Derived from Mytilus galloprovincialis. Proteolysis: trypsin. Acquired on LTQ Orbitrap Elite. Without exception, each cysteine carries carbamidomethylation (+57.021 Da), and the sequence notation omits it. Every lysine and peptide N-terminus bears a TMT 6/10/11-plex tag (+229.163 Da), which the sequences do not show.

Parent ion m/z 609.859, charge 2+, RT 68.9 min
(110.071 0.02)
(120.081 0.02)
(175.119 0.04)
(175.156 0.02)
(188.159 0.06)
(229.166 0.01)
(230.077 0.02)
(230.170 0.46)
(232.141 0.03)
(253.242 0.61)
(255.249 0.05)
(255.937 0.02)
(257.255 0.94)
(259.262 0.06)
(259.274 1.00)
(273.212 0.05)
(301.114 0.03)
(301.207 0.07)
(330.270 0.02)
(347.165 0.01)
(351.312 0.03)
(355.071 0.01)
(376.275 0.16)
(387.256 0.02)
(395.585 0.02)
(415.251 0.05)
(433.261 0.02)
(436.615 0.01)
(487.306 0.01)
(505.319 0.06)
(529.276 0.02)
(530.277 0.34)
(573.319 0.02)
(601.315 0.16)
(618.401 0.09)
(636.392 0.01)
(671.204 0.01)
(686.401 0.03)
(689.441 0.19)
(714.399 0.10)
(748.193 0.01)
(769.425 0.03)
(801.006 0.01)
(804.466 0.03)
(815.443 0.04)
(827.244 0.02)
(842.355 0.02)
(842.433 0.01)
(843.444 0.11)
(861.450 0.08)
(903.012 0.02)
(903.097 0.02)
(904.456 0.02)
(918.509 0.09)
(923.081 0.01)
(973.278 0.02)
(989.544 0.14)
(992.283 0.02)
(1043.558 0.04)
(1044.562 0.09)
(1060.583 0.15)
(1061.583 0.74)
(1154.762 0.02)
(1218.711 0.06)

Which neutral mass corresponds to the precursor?
Subtract 1.00728 from the m/z and multiply the result by 2: 1217.703 Da.

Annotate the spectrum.
- 376.28: y1
- 505.32: y2
- 618.40: y3
- 689.44: y4
- 804.47: y5
- 918.51: y6
- 301.21: b1
- 415.25: b2
- 530.28: b3
- 601.32: b4
- 714.40: b5
- 843.44: b6
- 487.31: y2-H2O
- 273.21: a1
- 387.26: a2
- 573.32: a4
- 686.40: a5
- 815.44: a6
- 1218.71: p
- 301.11: int(NDA)
- 230.17: tag ion

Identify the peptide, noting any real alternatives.
ANDALEK
Conf.: 0.99

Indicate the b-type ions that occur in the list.
b1, b2, b3, b4, b5 and b6.

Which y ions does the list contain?
y1, y2, y3, y4, y5 and y6.

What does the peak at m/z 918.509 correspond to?
m/z 918.509 is y6: the last 6 residues (NDALEK), charge 1+.

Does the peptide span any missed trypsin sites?
The peptide contains none.